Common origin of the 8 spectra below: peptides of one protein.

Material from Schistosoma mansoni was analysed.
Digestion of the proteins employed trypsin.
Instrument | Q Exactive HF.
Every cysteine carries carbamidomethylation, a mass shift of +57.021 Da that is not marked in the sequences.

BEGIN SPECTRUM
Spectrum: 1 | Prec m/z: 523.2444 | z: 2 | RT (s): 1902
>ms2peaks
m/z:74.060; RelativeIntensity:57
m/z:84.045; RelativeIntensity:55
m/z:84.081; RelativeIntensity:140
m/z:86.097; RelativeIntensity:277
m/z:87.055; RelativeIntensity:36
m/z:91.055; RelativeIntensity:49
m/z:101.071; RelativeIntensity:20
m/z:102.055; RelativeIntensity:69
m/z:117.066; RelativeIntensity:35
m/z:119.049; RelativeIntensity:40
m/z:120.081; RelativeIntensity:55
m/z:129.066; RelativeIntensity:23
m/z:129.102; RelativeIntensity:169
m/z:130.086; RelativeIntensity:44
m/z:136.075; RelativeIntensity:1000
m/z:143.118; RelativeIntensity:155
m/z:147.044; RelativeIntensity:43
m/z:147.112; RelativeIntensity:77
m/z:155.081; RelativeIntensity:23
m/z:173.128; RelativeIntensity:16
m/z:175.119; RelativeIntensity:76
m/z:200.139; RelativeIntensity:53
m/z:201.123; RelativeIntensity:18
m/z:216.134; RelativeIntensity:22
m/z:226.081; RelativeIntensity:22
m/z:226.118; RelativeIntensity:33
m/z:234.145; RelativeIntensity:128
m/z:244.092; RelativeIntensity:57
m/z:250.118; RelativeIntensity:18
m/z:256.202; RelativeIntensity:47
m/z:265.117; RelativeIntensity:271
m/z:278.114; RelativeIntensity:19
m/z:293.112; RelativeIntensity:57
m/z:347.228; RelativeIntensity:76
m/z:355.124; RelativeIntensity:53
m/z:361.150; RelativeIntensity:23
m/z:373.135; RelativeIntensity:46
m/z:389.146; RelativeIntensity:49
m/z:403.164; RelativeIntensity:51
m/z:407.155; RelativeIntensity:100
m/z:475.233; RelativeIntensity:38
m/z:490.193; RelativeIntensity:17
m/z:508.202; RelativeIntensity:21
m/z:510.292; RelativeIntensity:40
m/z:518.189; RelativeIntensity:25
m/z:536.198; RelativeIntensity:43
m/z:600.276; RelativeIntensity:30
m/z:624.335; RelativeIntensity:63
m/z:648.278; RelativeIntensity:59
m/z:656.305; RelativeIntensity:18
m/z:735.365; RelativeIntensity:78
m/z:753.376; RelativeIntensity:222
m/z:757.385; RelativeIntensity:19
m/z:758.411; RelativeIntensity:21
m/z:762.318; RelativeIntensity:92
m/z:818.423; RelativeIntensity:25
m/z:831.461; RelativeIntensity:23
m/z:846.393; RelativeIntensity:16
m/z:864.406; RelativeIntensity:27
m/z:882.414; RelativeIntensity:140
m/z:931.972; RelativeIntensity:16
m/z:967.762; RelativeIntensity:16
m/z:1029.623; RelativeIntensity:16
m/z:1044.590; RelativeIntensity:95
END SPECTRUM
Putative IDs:
- YEENYLSK (prob. 0.99)
Assigned peaks:
| m/z | ion |
|---|---|
| 147.112 | y_1 |
| 234.145 | y_2 |
| 347.228 | y_3 |
| 510.292 | y_4 |
| 624.335 | y_5 |
| 753.376 | y_6 |
| 882.414 | y_7 |
| 293.112 | b_2 |
| 536.198 | b_4 |
| 129.102 | y_1-H2O |
| 130.086 | y_1-NH3 |
| 216.134 | y_2-H2O |
| 735.365 | y_6-H2O |
| 864.406 | y_7-H2O |
| 518.189 | b_4-H2O |
| 265.117 | a_2 |
| 508.202 | a_4 |
| 173.128 | int LS-CO |
| 201.123 | int LS |
| 226.081 | int EN-H2O |
| 244.092 | int EN |
| 250.118 | int NY-CO |
| 278.114 | int NY |
| 355.124 | int EEN-H2O |
| 373.135 | int EEN |
| 389.146 | int ENY-H2O |
| 407.155 | int ENY |
| 84.045 | E-H2O immonium |
| 84.081 | K-NH3 immonium |
| 86.097 | L/I immonium |
| 87.055 | N immonium |
| 102.055 | E immonium |
| 136.075 | Y immonium |

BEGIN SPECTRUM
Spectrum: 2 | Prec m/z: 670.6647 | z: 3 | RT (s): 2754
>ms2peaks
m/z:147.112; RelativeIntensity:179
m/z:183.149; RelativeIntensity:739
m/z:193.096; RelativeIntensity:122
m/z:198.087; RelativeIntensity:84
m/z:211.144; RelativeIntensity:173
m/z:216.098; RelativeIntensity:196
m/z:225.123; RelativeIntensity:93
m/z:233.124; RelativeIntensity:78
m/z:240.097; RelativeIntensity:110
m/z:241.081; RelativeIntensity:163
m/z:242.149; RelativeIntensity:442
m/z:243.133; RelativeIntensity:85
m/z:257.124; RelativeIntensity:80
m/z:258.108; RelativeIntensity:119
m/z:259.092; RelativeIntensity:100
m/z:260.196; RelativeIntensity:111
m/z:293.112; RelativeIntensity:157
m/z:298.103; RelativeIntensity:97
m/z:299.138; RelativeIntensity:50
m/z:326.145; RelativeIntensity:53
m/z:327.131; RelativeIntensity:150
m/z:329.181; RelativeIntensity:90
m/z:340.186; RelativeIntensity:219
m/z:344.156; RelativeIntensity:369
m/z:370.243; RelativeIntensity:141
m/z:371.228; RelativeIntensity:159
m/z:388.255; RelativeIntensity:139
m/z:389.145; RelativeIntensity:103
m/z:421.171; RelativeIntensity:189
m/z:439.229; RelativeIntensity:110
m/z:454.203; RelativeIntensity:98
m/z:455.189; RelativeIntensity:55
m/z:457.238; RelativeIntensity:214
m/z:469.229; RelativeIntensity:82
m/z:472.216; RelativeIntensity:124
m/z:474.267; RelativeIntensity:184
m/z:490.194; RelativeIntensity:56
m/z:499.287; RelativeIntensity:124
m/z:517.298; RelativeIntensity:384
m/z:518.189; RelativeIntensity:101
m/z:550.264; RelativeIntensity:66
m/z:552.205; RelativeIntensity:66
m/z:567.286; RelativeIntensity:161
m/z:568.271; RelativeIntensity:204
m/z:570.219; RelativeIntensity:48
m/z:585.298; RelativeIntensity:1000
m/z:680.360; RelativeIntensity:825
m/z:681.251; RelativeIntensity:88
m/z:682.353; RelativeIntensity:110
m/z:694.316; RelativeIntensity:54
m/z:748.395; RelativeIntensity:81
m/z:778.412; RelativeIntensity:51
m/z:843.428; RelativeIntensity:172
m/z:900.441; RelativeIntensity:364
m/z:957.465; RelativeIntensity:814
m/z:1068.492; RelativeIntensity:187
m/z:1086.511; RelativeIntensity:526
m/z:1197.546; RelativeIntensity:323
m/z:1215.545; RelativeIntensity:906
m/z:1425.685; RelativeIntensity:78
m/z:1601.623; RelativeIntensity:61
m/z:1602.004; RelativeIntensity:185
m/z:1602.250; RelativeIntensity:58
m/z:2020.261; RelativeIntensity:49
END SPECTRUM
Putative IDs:
- IQSQQPIEEGGYYEQIK (prob. 0.99)
Assigned peaks:
| m/z | ion |
|---|---|
| 147.112 | y_1 |
| 260.196 | y_2 |
| 388.255 | y_3 |
| 517.298 | y_4 |
| 680.360 | y_5 |
| 843.428 | y_6 |
| 900.441 | y_7 |
| 957.465 | y_8 |
| 1086.511 | y_9 |
| 1215.545 | y_10 |
| 1425.685 | y_12 |
| 242.149 | b_2 |
| 329.181 | b_3 |
| 457.238 | b_4 |
| 585.298 | b_5 |
| 682.353 | b_6 |
| 370.243 | y_3-H2O |
| 371.228 | y_3-NH3 |
| 499.287 | y_4-H2O |
| 1068.492 | y_9-H2O |
| 1197.546 | y_10-H2O |
| 225.123 | b_2-NH3 |
| 439.229 | b_4-H2O |
| 567.286 | b_5-H2O |
| 568.271 | b_5-NH3 |
| 778.412 | b_7-NH3 |
| 183.149 | int PI-CO |
| 198.087 | int QS-H2O |
| 211.144 | int PI |
| 216.098 | int QS |
| 240.097 | int EQ-H2O |
| 241.081 | int EE-H2O |
| 243.133 | int IE |
| 257.124 | int QQ |
| 258.108 | int EQ |
| 259.092 | int EE |
| 293.112 | int YE |
| 299.138 | int YY-CO |
| 326.145 | int QSQ-H2O |
| 327.131 | int YY |
| 340.186 | int PIE |
| 344.156 | int QSQ |
| 421.171 | int YEQ |
| 469.229 | int PIEE |
| 472.216 | int QSQQ |

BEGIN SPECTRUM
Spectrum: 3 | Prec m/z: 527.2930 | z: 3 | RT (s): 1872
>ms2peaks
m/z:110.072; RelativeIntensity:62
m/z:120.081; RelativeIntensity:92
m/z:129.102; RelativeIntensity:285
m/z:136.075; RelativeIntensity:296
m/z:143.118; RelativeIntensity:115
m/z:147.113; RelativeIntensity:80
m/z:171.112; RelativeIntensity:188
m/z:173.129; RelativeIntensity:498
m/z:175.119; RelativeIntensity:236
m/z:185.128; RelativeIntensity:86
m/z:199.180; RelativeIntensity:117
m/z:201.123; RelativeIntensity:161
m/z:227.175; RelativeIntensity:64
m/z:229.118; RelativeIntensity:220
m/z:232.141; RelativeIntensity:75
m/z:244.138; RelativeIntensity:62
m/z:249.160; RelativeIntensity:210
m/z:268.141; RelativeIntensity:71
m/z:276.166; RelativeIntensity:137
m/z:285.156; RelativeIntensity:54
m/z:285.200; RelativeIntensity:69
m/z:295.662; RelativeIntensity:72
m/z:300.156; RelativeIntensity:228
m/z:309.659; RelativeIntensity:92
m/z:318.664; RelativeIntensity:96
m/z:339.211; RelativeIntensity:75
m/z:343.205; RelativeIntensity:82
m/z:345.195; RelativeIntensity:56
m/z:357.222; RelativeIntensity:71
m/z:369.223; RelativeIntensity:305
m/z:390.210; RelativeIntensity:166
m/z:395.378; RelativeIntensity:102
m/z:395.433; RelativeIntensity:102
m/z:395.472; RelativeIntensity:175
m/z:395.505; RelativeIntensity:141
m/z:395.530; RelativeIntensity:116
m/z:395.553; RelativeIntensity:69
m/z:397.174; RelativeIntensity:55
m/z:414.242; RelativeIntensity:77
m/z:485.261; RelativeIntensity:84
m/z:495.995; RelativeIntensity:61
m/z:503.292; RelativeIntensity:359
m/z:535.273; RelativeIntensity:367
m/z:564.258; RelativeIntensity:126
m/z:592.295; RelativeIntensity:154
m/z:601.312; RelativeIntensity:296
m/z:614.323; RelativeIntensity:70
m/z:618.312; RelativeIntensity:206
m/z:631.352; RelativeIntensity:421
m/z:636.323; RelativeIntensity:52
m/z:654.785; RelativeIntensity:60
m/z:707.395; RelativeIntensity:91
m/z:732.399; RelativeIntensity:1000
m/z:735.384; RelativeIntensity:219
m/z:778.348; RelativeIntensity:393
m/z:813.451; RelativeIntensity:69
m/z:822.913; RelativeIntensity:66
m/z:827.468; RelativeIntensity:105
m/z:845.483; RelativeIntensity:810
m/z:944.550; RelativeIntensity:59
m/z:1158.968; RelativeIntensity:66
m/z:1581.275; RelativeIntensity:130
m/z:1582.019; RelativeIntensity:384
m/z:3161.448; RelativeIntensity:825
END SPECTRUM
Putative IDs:
- SGRPHTVLTQINTR (prob. 0.99)
Assigned peaks:
| m/z | ion |
|---|---|
| 175.119 | y_1 |
| 276.166 | y_2 |
| 390.210 | y_3 |
| 503.292 | y_4 |
| 631.352 | y_5 |
| 732.399 | y_6 |
| 845.483 | y_7 |
| 944.550 | y_8 |
| 535.273 | b_5 |
| 268.141 | b_5^2 |
| 636.323 | b_6 |
| 318.664 | b_6^2 |
| 735.384 | b_7 |
| 614.323 | y_5-NH3 |
| 827.468 | y_7-H2O |
| 414.242 | y_7-H2O^2 |
| 618.312 | b_6-H2O |
| 309.659 | b_6-H2O^2 |
| 707.395 | a_7 |
| 110.072 | H immonium |

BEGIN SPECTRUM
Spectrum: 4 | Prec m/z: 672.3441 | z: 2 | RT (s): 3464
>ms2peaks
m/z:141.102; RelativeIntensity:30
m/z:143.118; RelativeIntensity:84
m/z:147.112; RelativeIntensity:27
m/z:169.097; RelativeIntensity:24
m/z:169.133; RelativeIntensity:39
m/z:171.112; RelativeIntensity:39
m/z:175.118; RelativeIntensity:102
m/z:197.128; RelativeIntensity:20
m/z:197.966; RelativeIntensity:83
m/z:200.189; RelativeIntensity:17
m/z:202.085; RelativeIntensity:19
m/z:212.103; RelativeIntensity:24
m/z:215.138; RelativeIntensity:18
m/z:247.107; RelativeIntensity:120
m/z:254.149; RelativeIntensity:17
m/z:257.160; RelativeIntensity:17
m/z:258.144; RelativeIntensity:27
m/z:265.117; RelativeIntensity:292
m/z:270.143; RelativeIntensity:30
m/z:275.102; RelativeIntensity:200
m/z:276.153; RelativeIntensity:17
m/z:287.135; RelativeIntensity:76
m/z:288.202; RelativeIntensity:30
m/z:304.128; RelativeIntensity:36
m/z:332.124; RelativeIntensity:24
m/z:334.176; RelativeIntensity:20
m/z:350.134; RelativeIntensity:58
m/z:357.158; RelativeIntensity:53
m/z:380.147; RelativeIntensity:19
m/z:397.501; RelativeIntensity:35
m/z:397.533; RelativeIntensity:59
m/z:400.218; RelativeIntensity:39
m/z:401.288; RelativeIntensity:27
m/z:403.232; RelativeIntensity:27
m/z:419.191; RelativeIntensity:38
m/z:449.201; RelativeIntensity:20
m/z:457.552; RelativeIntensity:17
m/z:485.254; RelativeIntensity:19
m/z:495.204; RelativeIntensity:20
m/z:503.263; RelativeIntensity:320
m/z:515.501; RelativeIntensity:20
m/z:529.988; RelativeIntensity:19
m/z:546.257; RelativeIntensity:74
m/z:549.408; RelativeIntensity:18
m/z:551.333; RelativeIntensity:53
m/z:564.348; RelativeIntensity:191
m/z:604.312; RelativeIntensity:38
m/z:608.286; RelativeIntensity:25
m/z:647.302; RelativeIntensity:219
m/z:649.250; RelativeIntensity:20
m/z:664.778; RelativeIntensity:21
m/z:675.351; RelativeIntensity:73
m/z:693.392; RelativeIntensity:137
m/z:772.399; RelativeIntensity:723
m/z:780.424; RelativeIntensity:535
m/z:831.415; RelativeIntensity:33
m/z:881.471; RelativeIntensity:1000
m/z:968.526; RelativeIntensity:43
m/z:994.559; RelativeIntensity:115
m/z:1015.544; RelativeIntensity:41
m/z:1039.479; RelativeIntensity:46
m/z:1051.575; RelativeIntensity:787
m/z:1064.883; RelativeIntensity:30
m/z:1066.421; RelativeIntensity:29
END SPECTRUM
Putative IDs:
- EYGLTSEYILR (prob. 0.99)
Assigned peaks:
| m/z | ion |
|---|---|
| 175.118 | y_1 |
| 288.202 | y_2 |
| 401.288 | y_3 |
| 564.348 | y_4 |
| 693.392 | y_5 |
| 780.424 | y_6 |
| 881.471 | y_7 |
| 994.559 | y_8 |
| 1051.575 | y_9 |
| 350.134 | b_3 |
| 275.102 | b_2-H2O |
| 332.124 | b_3-H2O |
| 546.257 | b_5-H2O |
| 265.117 | a_2 |
| 143.118 | int GL-CO |
| 171.112 | int GL |
| 197.128 | int LT-H2O |
| 215.138 | int LT |
| 334.176 | int YGL |
| 380.147 | int SEY |

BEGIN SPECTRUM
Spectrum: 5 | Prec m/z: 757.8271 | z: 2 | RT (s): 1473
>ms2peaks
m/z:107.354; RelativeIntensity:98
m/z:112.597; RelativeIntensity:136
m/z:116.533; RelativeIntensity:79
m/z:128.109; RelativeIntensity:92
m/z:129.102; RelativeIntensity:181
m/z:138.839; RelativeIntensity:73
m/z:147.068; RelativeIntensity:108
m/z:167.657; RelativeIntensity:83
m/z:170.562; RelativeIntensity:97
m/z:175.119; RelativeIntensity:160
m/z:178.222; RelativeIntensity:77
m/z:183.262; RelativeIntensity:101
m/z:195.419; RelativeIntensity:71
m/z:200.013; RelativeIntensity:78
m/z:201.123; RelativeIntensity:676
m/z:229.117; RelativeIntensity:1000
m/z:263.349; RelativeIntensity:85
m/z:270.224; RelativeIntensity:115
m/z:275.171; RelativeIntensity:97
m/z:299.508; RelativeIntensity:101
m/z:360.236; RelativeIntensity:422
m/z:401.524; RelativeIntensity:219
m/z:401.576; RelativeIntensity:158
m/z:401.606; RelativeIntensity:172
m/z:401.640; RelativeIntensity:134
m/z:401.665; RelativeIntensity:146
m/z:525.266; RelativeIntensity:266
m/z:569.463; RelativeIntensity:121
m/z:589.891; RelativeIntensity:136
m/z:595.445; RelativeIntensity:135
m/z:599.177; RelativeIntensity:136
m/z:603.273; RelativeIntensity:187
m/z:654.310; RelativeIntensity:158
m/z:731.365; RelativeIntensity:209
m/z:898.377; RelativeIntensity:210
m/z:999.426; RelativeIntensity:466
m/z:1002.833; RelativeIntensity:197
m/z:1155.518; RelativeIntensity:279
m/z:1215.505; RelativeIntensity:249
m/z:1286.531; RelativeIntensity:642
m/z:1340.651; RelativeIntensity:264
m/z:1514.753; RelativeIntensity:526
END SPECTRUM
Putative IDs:
- VEASETDEESYQK (prob. 0.99)
Assigned peaks:
| m/z | ion |
|---|---|
| 275.171 | y_2 |
| 525.266 | y_4 |
| 654.310 | y_5 |
| 898.377 | y_7 |
| 999.426 | y_8 |
| 1215.505 | y_10 |
| 1286.531 | y_11 |
| 229.117 | b_2 |
| 129.102 | y_1-H2O |
| 201.123 | a_2 |

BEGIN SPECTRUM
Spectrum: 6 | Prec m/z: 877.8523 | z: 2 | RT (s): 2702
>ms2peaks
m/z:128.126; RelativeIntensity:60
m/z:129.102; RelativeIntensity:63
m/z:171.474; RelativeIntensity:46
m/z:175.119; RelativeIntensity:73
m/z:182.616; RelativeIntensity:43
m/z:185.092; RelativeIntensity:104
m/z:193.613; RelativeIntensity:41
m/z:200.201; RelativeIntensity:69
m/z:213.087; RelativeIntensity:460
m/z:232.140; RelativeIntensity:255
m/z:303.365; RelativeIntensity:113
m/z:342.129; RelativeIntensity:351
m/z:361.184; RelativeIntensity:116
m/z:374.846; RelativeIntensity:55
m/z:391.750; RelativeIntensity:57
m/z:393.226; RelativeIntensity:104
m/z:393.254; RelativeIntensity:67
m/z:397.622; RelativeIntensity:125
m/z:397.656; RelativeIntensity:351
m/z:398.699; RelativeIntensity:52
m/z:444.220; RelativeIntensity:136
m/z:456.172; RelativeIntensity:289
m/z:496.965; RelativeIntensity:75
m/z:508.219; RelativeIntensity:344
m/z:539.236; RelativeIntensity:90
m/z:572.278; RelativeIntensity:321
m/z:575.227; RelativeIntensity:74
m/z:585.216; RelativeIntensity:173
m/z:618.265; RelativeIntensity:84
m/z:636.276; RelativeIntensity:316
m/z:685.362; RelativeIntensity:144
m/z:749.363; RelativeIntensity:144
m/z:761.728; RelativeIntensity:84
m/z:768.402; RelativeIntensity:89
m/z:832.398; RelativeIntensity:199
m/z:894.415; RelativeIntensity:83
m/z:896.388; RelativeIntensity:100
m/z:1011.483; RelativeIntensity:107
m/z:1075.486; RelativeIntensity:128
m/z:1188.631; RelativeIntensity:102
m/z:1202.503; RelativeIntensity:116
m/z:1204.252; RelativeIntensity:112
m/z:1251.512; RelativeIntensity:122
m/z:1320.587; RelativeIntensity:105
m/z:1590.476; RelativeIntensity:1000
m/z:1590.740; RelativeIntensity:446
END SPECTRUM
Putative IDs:
- (-17.03)-QYPDENEM(+15.99)IQM(+15.99)EGR (prob. 0.99)
Assigned peaks:
| m/z | ion |
|---|---|
| 175.119 | y_1 |
| 232.140 | y_2 |
| 361.184 | y_3 |
| 508.219 | y_4 |
| 636.276 | y_5 |
| 749.363 | y_6 |
| 896.388 | y_7 |
| 444.220 | y_4-CH4SO |
| 572.278 | y_5-CH4SO |
| 618.265 | y_5-H2O |
| 685.362 | y_6-CH4SO |
| 832.398 | y_7-CH4SO |
| 1075.486 | y_9-CH4SO |
| 1251.512 | y_10-NH3 |
| 342.129 | int PDE |
| 456.172 | int PDEN |
| 585.216 | int PDENE |

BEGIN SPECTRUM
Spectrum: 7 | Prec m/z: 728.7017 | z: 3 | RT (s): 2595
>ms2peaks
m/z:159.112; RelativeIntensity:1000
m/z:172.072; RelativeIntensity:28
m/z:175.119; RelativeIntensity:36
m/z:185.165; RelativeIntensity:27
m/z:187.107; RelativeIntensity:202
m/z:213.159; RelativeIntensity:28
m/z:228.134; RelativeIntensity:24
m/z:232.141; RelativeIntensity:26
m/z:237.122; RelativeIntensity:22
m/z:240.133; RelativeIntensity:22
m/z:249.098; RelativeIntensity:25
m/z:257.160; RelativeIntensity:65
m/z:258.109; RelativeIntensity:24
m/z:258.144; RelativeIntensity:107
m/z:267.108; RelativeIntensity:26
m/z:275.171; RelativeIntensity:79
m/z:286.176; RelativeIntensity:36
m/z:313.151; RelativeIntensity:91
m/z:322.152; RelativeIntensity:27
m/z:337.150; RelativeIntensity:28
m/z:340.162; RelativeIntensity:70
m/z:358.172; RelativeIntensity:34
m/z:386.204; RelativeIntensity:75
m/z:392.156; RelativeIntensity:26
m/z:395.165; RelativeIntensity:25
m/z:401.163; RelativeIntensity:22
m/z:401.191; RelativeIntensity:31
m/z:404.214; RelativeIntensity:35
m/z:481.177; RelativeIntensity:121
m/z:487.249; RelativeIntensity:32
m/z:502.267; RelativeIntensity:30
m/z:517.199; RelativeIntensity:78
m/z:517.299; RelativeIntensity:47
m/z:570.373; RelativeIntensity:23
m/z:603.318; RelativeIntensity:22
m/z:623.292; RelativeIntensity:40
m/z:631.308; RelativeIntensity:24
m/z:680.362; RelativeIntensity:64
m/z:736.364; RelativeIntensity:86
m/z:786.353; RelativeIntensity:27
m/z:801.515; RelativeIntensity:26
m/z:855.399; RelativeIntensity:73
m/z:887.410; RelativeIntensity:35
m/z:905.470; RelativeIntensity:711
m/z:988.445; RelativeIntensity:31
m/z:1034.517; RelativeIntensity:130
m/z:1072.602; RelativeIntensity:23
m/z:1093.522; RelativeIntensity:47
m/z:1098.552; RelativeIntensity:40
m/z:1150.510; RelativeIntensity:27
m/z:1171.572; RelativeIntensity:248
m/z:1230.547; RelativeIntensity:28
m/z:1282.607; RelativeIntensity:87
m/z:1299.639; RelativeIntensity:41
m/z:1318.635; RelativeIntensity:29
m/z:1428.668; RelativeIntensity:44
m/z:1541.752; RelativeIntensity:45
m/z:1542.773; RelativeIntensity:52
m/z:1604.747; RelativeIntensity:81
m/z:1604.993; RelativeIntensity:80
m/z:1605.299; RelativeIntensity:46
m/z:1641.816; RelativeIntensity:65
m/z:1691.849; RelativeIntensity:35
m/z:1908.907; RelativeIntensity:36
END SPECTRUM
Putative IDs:
- SVGNSVVIEQHEPQYLEQK (prob. 0.99)
Assigned peaks:
| m/z | ion |
|---|---|
| 275.171 | y_2 |
| 404.214 | y_3 |
| 517.299 | y_4 |
| 680.362 | y_5 |
| 905.470 | y_7 |
| 1034.517 | y_8 |
| 1171.572 | y_9 |
| 1299.639 | y_10 |
| 1428.668 | y_11 |
| 1541.752 | y_12 |
| 187.107 | b_2 |
| 358.172 | b_4 |
| 257.160 | y_2-H2O |
| 258.144 | y_2-NH3 |
| 386.204 | y_3-H2O |
| 1282.607 | y_10-NH3 |
| 340.162 | b_4-H2O |
| 631.308 | b_12-H2O^2 |
| 159.112 | a_2 |
| 172.072 | int GN |
| 185.165 | int VI-CO |
| 213.159 | int VI |
| 249.098 | int HE-H2O |
| 258.109 | int EQ |
| 267.108 | int HE |
| 286.176 | int SVV |
| 395.165 | int EQH |
| 502.267 | int PQYL |

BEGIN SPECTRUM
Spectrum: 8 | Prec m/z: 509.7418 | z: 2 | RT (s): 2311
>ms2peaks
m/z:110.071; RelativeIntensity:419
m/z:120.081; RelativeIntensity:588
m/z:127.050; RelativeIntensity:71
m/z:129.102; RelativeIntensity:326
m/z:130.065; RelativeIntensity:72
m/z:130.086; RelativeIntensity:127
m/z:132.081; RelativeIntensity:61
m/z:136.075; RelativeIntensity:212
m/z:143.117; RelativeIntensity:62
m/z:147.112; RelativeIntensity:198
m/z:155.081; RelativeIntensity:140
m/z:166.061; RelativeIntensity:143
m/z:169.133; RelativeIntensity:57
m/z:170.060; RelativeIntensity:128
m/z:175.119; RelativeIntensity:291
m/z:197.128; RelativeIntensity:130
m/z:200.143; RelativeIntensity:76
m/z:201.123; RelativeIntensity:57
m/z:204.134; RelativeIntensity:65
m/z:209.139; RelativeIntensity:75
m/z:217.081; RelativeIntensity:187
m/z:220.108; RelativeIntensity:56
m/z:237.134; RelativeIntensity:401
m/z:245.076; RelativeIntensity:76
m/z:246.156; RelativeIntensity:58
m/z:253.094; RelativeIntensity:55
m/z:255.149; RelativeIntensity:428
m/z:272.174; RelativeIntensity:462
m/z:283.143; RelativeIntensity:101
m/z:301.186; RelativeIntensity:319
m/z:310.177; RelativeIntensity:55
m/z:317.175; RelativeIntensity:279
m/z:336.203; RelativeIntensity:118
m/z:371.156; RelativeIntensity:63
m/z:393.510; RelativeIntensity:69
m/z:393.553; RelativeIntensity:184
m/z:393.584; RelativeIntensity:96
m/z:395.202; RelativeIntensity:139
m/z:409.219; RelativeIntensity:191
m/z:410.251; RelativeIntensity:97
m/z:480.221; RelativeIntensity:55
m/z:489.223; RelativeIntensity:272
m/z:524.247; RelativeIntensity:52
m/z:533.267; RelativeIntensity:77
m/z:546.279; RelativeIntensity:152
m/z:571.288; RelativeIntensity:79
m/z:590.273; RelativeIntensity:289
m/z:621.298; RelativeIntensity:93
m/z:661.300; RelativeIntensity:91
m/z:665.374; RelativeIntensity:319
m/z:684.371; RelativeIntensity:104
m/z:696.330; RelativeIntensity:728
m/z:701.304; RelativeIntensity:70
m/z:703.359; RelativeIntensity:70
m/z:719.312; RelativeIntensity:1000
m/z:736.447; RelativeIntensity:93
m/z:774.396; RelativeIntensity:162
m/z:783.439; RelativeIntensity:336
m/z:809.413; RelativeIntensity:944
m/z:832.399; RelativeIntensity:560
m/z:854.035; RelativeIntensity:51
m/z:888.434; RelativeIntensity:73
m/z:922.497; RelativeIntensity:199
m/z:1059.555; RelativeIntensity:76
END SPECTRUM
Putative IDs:
- WLETPCGR (prob. 0.99)
Assigned peaks:
| m/z | ion |
|---|---|
| 175.119 | y_1 |
| 489.223 | y_4 |
| 590.273 | y_5 |
| 719.312 | y_6 |
| 832.399 | y_7 |
| 701.304 | y_6-H2O |
| 272.174 | a_2 |
Probable second peptide in the scan: VPSADHIIYQTER [z=3] - b_2 197.128, y_4 533.267, y_5 696.330, y_6 809.413, y_7 922.497, y_8 1059.555

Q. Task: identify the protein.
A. Erythrocyte membrane protein, putative (A0A5K4F7L8).